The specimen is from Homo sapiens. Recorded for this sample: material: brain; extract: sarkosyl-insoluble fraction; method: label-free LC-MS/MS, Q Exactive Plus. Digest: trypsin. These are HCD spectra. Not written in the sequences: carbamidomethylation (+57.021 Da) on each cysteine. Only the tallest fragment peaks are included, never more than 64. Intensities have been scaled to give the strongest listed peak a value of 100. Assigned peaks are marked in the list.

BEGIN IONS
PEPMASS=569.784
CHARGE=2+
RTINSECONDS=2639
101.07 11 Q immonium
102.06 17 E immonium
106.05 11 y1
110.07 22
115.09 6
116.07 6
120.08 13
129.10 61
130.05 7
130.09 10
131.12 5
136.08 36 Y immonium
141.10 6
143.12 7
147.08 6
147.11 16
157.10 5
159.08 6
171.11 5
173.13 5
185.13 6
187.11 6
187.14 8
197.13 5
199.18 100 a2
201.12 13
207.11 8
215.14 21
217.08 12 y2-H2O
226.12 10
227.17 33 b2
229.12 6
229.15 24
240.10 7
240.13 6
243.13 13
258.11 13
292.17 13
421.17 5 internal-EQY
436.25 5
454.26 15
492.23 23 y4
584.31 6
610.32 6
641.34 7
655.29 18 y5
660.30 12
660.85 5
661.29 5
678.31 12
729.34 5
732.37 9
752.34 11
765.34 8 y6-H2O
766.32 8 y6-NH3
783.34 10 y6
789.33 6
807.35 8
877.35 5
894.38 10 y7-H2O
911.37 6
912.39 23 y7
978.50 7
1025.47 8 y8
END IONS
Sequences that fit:
- LLEQYKEES (confidence 99%)
Mods: none
Share of listed intensity explained: 41%
Backbone bonds with an ion: 6 of 8
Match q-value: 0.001
Species: Homo sapiens
Measured neutral mass: 1137.553 Da
Peptide ends: one end was not made by the enzyme